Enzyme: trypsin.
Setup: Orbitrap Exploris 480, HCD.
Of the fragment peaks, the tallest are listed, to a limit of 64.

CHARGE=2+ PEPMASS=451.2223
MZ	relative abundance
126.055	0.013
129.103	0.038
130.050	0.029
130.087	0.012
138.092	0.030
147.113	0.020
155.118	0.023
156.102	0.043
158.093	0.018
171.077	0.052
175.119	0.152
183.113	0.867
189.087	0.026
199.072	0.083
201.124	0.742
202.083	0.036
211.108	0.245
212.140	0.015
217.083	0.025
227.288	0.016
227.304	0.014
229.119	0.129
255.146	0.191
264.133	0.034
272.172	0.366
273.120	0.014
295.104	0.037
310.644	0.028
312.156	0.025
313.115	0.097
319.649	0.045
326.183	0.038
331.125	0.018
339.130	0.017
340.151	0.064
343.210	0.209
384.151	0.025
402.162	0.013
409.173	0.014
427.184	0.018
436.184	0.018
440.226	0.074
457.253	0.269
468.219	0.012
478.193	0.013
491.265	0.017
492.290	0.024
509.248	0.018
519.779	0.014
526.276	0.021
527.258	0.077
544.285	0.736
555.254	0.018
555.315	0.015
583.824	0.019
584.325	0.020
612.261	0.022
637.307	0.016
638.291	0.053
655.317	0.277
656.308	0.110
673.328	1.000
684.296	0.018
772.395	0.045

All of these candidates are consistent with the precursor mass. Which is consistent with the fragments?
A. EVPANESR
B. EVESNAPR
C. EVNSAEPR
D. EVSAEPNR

Option B: EVESNAPR. Matches (b and y ions) = 4 for A, 8 for B, 5 for C and 4 for D.

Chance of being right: 99%
Labelled peaks:
673.328: y6
201.124: a2
544.285: y5
272.172: y2
655.317: y6-H2O
457.253: y4
211.108: b2-H2O
343.210: y3
255.146: y2-NH3
175.119: y1
229.119: b2
313.115: ESN-H2O internal
199.072: ES-H2O internal
527.258: y5-NH3
440.226: y4-NH3
340.151: b3-H2O
772.395: y7
326.183: y3-NH3
202.083: SN internal
264.133: y5-NH3 2+
189.087: ES-CO internal
217.083: ES internal
612.261: b6-H2O
526.276: y5-H2O
331.125: ESN internal
158.093: y1-NH3
427.184: b4-H2O
273.120: SNA internal
402.162: ESNA internal